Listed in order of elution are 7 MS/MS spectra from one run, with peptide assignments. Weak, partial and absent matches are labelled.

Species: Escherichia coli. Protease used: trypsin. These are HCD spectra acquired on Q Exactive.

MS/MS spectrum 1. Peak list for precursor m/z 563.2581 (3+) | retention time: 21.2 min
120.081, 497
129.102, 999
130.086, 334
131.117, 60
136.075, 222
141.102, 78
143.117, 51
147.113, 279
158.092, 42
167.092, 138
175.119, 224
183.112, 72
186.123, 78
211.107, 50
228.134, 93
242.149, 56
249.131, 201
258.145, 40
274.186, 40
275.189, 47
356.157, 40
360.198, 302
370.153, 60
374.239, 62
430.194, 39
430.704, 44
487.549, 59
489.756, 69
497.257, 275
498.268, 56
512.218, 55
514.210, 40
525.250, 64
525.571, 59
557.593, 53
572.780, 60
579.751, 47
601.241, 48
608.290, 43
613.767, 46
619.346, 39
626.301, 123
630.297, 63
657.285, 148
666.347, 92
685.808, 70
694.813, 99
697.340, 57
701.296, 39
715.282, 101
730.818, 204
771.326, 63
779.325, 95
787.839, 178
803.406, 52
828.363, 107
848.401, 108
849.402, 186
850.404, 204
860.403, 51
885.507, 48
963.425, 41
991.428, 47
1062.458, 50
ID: LNFSH(cam)GDYAEHGQR - tentative; else LNFSHGD(cam)YAEHGQR - speculative
Identified fragments (first sequence): {"y1": 175.119, "y3": 360.198, "y4": 497.257, "y4++": 249.131, "y5": 626.301, "y6": 697.340, "y7": 860.403, "y7++": 430.704, "y10++": 613.767, "y11++": 657.285, "y12++": 730.818, "y12+++": 487.549, "y13++": 787.839, "b2": 228.134, "b7": 828.363, "b8": 991.428, "b9": 1062.458, "y1-NH3": 158.092, "y5-H2O": 608.290, "y13-NH3++": 779.325, "b2-NH3": 211.107, "a8": 963.425, "immonium F": 120.081, "immonium Y": 136.075}

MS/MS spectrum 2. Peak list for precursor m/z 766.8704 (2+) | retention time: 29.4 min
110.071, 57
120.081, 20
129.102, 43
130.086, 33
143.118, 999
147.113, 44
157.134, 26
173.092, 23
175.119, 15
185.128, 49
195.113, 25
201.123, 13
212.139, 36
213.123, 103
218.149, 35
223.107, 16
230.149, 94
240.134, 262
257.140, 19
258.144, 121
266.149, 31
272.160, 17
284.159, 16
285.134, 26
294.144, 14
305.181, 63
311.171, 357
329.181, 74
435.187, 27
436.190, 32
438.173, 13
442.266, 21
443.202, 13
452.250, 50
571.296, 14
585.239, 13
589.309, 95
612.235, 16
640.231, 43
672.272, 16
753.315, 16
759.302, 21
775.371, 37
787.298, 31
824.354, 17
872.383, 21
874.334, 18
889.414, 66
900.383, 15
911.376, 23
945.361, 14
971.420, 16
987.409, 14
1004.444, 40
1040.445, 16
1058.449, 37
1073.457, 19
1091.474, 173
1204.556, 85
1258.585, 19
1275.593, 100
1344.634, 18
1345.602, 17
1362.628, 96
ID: (cam)-ISALSDNGEHFSAK - good
Molecular formula: C65H101N19O24 | Calculated mass: 1531.7267 Da | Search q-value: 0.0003
Identified fragments: {"y1": 147.113, "y2": 218.149, "y3": 305.181, "y4": 452.250, "y5": 589.309, "y7": 775.371, "y8": 889.414, "y9": 1004.444, "y10": 1091.474, "y11": 1204.556, "y12": 1275.593, "y13": 1362.628, "b2": 258.144, "b3": 329.181, "b4": 442.266, "y1-H2O": 129.102, "y1-NH3": 130.086, "y2-NH3": 201.123, "y5-H2O": 571.296, "y8-NH3": 872.383, "y9-NH3": 987.409, "y10-H2O": 1073.457, "y13-NH3": 1345.602, "b2-H2O": 240.134, "b3-H2O": 311.171, "a1": 143.118, "a2": 230.149, "int AL-CO": 157.134, "int AL": 185.128, "int HF-CO": 257.140, "int SAL": 272.160, "int HF": 285.134, "int NGEH": 438.173, "int HFSA": 443.202, "immonium H": 110.071, "immonium F": 120.081}

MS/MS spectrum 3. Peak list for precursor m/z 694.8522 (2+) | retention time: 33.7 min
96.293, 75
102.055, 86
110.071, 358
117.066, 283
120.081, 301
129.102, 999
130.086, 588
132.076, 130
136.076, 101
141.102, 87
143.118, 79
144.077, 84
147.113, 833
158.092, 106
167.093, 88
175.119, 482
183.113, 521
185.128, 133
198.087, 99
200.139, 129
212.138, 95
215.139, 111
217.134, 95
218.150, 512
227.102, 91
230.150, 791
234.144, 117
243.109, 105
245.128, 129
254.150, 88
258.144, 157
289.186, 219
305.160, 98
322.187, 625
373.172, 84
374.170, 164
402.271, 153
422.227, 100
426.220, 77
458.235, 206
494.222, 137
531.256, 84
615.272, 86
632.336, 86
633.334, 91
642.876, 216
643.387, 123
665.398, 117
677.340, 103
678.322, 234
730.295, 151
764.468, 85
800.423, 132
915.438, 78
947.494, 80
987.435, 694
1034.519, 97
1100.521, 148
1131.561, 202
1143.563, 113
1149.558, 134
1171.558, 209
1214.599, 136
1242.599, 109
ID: (cam)-SLDEVRDDIAAK - fair
Identified fragments: {"y1": 147.113, "y2": 218.150, "y3": 289.186, "y4": 402.271, "y10": 1131.561, "b2": 258.144, "b3": 373.172, "b8": 987.435, "b8++": 494.222, "b9": 1100.521, "b10": 1171.558, "b11": 1242.599, "y1-H2O": 129.102, "y1-NH3": 130.086, "y2-H2O": 200.139, "a1": 117.066, "a2": 230.150, "a10": 1143.563, "a11": 1214.599, "immonium E": 102.055}

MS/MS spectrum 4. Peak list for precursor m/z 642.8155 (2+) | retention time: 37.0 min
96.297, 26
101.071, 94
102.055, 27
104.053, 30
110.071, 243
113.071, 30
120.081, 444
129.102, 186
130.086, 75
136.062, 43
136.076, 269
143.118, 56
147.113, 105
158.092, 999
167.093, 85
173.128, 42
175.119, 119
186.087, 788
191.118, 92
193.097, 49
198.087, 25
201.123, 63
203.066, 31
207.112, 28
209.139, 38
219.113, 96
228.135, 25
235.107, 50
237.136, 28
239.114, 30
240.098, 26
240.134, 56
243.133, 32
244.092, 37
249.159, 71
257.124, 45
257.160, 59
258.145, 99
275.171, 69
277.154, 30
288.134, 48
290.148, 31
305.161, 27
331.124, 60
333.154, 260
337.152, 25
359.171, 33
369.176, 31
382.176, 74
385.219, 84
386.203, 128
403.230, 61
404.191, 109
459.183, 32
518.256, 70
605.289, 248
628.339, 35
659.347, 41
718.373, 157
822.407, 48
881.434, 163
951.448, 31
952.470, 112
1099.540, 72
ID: (cam)-GAFAYISDQQK - fair
Identified fragments: {"y1": 147.113, "y2": 275.171, "y3": 403.230, "y4": 518.256, "y5": 605.289, "y6": 718.373, "y7": 881.434, "y8": 952.470, "y9": 1099.540, "b2": 186.087, "b3": 333.154, "b4": 404.191, "y1-H2O": 129.102, "y1-NH3": 130.086, "y2-H2O": 257.160, "y2-NH3": 258.145, "y3-H2O": 385.219, "y3-NH3": 386.203, "a2": 158.092, "a3": 305.161, "int IS-CO": 173.128, "int AF-CO": 191.118, "int IS": 201.123, "int SD": 203.066, "int AY-CO": 207.112, "int AF": 219.113, "int AY": 235.107, "int DQ": 244.092, "int YI-CO": 249.159, "int QQ": 257.124, "int YI": 277.154, "int AFA": 290.148, "int SDQ": 331.124, "int FAY": 382.176, "int SDQQ": 459.183, "immonium Q": 101.071, "immonium F": 120.081, "immonium Y": 136.076}

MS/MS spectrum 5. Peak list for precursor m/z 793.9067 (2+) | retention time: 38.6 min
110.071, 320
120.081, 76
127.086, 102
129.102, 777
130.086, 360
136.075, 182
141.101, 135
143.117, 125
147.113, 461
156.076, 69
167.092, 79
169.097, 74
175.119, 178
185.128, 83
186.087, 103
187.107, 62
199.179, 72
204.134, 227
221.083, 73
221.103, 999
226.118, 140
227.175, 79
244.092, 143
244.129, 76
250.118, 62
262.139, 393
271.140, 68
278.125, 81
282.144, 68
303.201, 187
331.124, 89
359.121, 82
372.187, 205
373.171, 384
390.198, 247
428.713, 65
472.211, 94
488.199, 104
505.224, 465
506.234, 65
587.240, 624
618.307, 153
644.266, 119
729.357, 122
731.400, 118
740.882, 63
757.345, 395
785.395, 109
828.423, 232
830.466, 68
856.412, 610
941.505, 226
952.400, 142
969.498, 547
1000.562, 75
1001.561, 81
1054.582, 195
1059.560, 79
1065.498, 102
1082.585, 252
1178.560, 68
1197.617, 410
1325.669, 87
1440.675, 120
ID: (cam)-REEDGIVLIDQDK - fair
Identified fragments: {"y1": 147.113, "y2": 262.139, "y3": 390.198, "y4": 505.224, "y5": 618.307, "y6": 731.400, "y7": 830.466, "y9": 1000.562, "b3": 472.211, "b4": 587.240, "b5": 644.266, "b6": 757.345, "b7": 856.412, "b7++": 428.713, "b8": 969.498, "b9": 1082.585, "b10": 1197.617, "b11": 1325.669, "b12": 1440.675, "y1-H2O": 129.102, "y1-NH3": 130.086, "y2-H2O": 244.129, "y3-H2O": 372.187, "y3-NH3": 373.171, "y4-NH3": 488.199, "a7": 828.423, "a8": 941.505, "a9": 1054.582, "precursor-NH3++": 785.395, "int LI-CO": 199.179, "int LI": 227.175, "int DQ": 244.092, "int DQD": 359.121, "y9 13C": 1001.561}

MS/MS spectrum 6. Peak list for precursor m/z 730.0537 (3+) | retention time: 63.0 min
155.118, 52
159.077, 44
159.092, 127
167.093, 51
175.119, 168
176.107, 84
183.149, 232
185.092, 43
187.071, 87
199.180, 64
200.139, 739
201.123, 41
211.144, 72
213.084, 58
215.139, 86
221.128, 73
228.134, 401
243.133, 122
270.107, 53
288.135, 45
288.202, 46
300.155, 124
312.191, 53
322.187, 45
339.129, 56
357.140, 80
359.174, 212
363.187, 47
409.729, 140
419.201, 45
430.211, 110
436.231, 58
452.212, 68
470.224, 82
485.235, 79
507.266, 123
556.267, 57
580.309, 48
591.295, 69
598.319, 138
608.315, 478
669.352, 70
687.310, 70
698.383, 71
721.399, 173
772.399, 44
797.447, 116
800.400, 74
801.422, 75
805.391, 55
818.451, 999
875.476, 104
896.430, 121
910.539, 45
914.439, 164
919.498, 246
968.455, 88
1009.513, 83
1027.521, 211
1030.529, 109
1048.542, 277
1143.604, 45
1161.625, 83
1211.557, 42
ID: (cam)-GLMAKPDGSIIETPITANFR - fair
Identified fragments: {"y1": 175.119, "y2": 322.187, "y3": 436.231, "y4": 507.266, "y5": 608.315, "y6": 721.399, "y7": 818.451, "y7++": 409.729, "y8": 919.498, "y9": 1048.542, "y10": 1161.625, "b2": 228.134, "b3": 359.174, "b4": 430.211, "b9": 914.439, "b10": 1027.521, "y3-NH3": 419.201, "y7-NH3": 801.422, "y9-H2O": 1030.529, "y10-H2O": 1143.604, "b9-H2O": 896.430, "b10-H2O": 1009.513, "a2": 200.139, "int PI-CO": 183.149, "int SI": 201.123, "int PI": 211.144, "int IT": 215.139, "int IE": 243.133, "int PDG": 270.107, "int TPI": 312.191, "int PDGS": 357.140, "int PDGSI": 470.224}

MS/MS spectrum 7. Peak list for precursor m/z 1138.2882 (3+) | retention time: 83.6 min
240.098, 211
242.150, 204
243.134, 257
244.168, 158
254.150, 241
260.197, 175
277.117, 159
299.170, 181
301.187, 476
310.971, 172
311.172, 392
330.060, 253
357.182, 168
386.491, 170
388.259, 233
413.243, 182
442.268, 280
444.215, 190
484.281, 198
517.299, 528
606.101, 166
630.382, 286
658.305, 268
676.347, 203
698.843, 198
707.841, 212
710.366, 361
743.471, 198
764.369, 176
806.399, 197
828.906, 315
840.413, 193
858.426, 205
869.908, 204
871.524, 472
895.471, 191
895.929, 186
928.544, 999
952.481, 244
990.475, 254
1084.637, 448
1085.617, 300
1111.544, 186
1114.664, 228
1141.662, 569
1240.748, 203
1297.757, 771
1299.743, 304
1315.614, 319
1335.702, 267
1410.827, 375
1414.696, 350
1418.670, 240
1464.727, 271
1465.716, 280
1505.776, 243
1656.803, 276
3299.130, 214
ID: VTHQMLFNTDQVIEVFVIGVGGVGGALLEQLK selected as M+1 - firm
Molecular formula: C155H251N39O45S | Calculated mass: 3410.8272 Da | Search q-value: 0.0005
Identified fragments: {"y2": 260.197, "y3": 388.259, "y4": 517.299, "y5": 630.382, "y6": 743.471, "y8": 871.524, "y9": 928.544, "y11": 1084.637, "y12": 1141.662, "y13": 1240.748, "y14": 1297.757, "y15": 1410.827, "b6": 710.366, "b11": 1315.614, "b11++": 658.305, "b12": 1414.696, "b12++": 707.841, "b14": 1656.803, "b14++": 828.906, "b7-NH3": 840.413, "b12-H2O++": 698.843, "int QL": 242.150, "int IE": 243.134, "int GGAL": 299.170}